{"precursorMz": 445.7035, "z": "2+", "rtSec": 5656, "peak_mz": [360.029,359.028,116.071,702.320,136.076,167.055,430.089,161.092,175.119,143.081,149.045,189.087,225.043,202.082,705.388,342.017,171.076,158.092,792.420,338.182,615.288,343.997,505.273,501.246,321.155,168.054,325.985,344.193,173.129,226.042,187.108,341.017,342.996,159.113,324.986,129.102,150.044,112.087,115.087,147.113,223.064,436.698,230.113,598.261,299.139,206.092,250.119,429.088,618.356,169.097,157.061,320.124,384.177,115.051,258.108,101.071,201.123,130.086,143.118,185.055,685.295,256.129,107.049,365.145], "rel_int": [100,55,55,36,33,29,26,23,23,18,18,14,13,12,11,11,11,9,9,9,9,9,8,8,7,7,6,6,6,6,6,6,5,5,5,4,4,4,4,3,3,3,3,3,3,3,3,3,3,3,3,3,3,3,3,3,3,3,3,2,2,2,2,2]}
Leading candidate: STSNYYR
Chance of being right: 99%
Alternatives: none close
Molecular formula: C38H55N11O14 | Calculated mass: 889.3930 Da | Precursor mass error: -0.6 ppm | Share of listed intensity explained: 28% | Cleavages seen: 5 of 6 | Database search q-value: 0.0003 | Residues whose order the peaks leave open: S1-T2
Peaks accounted for:
- 702.320: y5+
- 136.076: immonium Y
- 161.092: a2+
- 175.119: y1+
- 189.087: b2+
- 171.076: b2-H2O+
- 158.092: y1-NH3+
- 338.182: y2+
- 615.288: y4+
- 501.246: y3+
- 321.155: y2-NH3+
- 112.087: immonium R-NH3
- 436.698: p-H2O++
- 598.261: y4-NH3+
- 258.108: b3-H2O+
- 685.295: y5-NH3+
- 365.145: internal-SNY
Apparently also in the isolation window: VSSITQTR/2 at m/z 446.25, with b2+ 187.108, y4+ 505.273, y5+ 618.356, y6+ 705.388, y7+ 792.420

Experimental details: The sample originates from Brugia malayi. The study maps N-linked glycosylation sites across the proteome of the filarial parasite Brugia malayi at three host stages: adult female worms, adult male worms and microfilariae. Tryptic peptides were deglycosylated with PNGase F in 18O water, either without enrichment (total) or after Fbs1-GYR enrichment of N-glycopeptides. Each stage sample was a pooled lysate analysed in technical triplicate. Recorded for this sample: material: whole worms; time: adult male; treatment: PNGase F deglycosylation in 18O water; extract: total tryptic peptides (no enrichment). Protein digestion was performed with trypsin. The mass spectrometer was Q Exactive.